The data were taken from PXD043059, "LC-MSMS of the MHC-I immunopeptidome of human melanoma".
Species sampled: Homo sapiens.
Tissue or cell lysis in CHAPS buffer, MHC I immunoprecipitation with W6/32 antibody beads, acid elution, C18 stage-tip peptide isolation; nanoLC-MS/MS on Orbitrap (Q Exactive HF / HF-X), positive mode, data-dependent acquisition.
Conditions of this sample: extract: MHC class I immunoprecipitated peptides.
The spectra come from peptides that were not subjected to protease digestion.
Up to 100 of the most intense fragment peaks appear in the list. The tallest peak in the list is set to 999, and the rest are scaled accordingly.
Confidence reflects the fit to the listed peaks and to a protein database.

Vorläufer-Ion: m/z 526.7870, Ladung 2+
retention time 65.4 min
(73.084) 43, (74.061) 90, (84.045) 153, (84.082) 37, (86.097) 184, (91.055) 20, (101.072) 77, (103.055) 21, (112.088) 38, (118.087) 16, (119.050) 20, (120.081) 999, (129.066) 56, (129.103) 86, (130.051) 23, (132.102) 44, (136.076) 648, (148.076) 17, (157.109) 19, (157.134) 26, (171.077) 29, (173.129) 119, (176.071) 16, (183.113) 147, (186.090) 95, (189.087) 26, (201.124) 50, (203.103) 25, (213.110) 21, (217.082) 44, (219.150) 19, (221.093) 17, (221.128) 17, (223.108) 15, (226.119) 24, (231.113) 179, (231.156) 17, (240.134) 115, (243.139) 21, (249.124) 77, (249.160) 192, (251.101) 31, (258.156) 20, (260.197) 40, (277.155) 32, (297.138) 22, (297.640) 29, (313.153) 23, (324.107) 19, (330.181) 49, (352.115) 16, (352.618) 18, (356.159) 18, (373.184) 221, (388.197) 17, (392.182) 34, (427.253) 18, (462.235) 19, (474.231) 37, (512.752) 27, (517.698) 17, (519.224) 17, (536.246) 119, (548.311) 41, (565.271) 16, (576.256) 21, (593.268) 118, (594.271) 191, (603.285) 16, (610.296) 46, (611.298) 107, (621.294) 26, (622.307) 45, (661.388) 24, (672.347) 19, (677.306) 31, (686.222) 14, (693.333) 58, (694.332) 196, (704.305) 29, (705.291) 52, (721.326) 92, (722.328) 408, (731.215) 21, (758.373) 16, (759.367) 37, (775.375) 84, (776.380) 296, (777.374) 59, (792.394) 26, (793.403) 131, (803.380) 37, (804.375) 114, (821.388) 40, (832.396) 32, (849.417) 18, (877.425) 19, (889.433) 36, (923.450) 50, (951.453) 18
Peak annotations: 132.102 [y1 +L]; 260.197 [y2 +K]; 548.311 [y5 +SSN]; 661.388 [y6 +L]; 277.155 [b2 +YL]; 392.182 [b3 +D]; 249.160 [a2]; 84.082 [Imm-K-NH3]; 86.097 [Imm-L/I]; 136.076 [Imm-Y]
Putative peptide: YLDLSSNKL
How sure: 45%
Could also be: YLDLSSNKI 45%
Mass alone cannot separate the I and L versions.